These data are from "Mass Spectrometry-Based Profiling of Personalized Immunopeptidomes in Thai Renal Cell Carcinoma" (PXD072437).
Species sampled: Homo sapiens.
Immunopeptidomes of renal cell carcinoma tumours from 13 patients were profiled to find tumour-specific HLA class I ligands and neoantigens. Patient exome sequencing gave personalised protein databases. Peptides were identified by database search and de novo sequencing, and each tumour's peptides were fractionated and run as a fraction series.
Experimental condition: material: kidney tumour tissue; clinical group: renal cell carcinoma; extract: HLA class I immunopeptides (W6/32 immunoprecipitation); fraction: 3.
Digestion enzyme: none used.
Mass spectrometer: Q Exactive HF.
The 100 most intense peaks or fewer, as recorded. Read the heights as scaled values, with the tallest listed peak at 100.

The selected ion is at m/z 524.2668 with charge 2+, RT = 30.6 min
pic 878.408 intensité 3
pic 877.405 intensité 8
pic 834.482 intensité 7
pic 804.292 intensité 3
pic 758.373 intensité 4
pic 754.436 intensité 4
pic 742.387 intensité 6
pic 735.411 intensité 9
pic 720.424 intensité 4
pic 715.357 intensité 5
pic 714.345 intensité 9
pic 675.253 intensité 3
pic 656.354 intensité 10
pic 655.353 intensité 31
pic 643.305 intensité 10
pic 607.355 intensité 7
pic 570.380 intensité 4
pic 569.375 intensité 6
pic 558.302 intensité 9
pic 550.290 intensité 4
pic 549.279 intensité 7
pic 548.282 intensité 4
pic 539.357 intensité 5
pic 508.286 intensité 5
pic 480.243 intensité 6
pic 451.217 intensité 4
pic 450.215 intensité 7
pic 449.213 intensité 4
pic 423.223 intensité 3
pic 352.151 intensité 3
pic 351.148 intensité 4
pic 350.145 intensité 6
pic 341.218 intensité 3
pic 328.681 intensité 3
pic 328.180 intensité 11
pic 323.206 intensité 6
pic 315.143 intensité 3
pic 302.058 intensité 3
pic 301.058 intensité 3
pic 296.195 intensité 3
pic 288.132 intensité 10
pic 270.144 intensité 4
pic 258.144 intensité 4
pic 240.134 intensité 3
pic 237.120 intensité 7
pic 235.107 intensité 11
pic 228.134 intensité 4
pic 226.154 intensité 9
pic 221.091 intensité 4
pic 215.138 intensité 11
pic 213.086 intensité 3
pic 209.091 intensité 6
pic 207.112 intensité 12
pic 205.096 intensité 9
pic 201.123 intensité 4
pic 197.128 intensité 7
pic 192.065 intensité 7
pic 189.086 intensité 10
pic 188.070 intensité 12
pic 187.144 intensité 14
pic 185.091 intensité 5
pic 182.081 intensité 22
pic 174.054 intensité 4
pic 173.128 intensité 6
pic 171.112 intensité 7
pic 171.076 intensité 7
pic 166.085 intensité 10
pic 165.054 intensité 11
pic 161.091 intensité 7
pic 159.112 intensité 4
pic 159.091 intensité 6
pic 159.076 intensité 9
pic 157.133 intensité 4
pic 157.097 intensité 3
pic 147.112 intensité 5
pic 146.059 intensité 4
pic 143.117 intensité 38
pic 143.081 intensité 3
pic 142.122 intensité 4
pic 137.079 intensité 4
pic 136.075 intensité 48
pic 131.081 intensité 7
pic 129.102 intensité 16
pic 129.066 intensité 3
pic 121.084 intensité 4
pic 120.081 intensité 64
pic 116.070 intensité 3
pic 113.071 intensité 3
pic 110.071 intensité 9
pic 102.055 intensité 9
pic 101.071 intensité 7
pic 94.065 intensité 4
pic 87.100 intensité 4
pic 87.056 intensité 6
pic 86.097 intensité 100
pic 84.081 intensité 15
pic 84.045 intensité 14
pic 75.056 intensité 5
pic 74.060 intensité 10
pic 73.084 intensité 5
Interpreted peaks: 205.096 is y1, 558.302 is y4, 655.353 is y5, 328.180 is y5 2+, 742.387 is y6, 159.076 is b2, 315.143 is y2-H2O, 288.132 is b3-H2O, 131.081 is a2, 74.060 is immonium T, 84.045 is immonium Q-NH3, 84.081 is immonium K-NH3, 101.071 is immonium Q, 120.081 is immonium F, 159.091 is immonium W, 121.084 is immonium F iso1, 328.681 is y5 2+ iso1, 656.354 is y5 iso1
Peptide: GTFSPPKQW
Confidence: 99%
Could also be: none found
Mods: none | Formula: C50H70N12O13 | Monoisotopic mass: 1046.5185 Da | Bonds covered: 5 of 8 | Protein: Dapper homolog 1 (DACT1, Q9NYF0) | Location: 411-419 | Order taken from the database: G1-T2, P6-Q8